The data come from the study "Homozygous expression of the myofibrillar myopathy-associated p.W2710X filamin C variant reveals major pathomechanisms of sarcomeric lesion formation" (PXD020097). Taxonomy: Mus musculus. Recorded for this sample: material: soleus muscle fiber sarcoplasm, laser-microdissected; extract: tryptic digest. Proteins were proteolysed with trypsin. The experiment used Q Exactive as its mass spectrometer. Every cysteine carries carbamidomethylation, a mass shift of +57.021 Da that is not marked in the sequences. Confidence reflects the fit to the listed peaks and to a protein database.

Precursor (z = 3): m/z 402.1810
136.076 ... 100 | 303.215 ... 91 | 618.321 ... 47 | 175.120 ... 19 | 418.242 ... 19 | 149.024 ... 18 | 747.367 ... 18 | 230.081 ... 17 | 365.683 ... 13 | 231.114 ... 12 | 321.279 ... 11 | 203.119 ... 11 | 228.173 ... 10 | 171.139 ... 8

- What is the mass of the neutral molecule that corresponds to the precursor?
  The neutral mass is 1203.521 Da, from (m/z − 1.00728) × 3.

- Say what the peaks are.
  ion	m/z
imm Y	136.076
y2	303.215
y5	618.321
y1	175.120
y3	418.242
y6	747.367

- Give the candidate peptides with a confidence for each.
  - YM(ox)FEAEDKR | very high

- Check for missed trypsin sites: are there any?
  n = 1; after K8.